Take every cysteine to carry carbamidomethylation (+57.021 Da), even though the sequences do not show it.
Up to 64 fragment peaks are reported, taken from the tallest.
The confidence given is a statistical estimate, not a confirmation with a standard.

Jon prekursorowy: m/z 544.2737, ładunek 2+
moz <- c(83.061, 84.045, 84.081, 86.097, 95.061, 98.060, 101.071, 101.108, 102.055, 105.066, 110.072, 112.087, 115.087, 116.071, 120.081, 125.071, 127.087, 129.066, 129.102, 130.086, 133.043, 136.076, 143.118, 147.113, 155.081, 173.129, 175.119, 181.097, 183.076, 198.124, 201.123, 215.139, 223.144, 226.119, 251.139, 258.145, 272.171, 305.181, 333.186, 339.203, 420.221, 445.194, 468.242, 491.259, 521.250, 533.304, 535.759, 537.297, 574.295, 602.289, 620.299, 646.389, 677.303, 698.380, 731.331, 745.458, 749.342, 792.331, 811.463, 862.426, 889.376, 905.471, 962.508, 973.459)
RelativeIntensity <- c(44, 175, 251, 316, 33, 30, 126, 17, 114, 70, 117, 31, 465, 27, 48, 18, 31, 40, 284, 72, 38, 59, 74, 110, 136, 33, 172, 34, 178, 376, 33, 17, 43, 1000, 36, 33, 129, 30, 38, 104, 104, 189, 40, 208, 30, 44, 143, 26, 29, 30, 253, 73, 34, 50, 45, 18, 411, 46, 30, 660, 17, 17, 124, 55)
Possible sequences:
  (+26)-AQLEEASSAR | probable, 90%
PTMs: an acetaldehyde adduct on the N-terminus | Share of listed intensity explained: 58% | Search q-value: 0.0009 | Precursor neutral mass: 1086.533 Da
Fragment annotation: 175.119 = y1; 333.186 = y3; 420.221 = y4; 491.259 = y5; 620.299 = y6; 749.342 = y7; 862.426 = y8; 98.060 = b1; 226.119 = b2; 339.203 = b3; 468.242 = b4; 602.289 = y6-18; 731.331 = y7-18; 973.459 = y9-17; 198.124 = a2; 535.759 = precursor-17^2; 84.045 = immonium E-18; 86.097 = immonium L/I; 101.071 = immonium Q; 102.055 = immonium E; 112.087 = immonium R-17

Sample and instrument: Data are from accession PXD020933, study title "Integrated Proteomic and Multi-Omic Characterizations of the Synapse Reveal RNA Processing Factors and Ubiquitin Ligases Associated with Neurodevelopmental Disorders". Species in the dataset: Homo sapiens and Mus musculus. Sample details: strain: hiPSC-derived induced neurons; material: induced neurons; time: 3 weeks; extract: postsynaptic density fraction. The enzyme used for digestion was trypsin. Measured on Q Exactive (HCD).